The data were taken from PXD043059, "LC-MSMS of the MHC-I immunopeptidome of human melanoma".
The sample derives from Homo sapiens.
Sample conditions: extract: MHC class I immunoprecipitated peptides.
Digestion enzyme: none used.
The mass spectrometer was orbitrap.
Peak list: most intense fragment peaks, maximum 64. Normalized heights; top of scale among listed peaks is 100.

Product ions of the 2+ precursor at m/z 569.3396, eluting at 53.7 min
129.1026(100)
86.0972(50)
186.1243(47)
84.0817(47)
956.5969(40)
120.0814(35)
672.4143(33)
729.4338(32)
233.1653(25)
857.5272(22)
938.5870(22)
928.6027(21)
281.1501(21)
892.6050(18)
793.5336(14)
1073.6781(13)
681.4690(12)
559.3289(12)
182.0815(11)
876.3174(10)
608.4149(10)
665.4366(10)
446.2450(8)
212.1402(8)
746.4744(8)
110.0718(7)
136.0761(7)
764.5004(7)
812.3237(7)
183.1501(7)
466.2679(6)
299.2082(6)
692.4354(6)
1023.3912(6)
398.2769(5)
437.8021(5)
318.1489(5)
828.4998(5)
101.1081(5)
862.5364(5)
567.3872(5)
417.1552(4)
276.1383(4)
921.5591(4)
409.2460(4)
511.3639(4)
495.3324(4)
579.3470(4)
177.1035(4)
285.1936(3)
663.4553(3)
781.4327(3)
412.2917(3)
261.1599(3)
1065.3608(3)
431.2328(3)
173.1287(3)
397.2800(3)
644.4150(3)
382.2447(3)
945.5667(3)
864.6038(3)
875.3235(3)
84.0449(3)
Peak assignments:
- 182.0815: y1 +Y
- 281.1501: y2 +V
- 409.2460: y3 +K
- 466.2679: y4 +G
- 579.3470: y5 +L
- 692.4354: y6 +L
- 862.5364: y8 +AV
- 276.1383: b2 +KM(ox)
- 446.2450: b4 +AV
- 559.3289: b5 +L
- 672.4143: b6 +L
- 729.4338: b7 +G
- 857.5272: b8 +K
- 956.5969: b9 +V
- 212.1402: b2-CH4SO
- 382.2447: b4-CH4SO
- 495.3324: b5-CH4SO
- 608.4149: b6-CH4SO
- 665.4366: b7-CH4SO
- 793.5336: b8-CH4SO
- 892.6050: b9-CH4SO
- 938.5870: b9-H2O
- 101.1081: a1
- 644.4150: a6
- 928.6027: a9
- 285.1936: int. GKV
- 299.2082: int. LGK
- 318.1489: int. M(ox)AV
- 397.2800: int. AVLL
- 398.2769: int. LGKV
- 412.2917: int. LLGK
- 431.2328: int. M(ox)AVL
- 84.0817: immonium K-NH3
- 86.0972: immonium L/I
- 136.0761: immonium Y
Matches:
1. KM(ox)AVLLGKVY, probability 0.99
Modifications: oxidation on M2; Monoisotopic mass: 1136.6628 Da; Mass error: +1.7 ppm; Intensity explained: 57%; Protein match: Kelch-like protein 24 (KLHL24, Q6TFL4); Observed mass: 1136.665 Da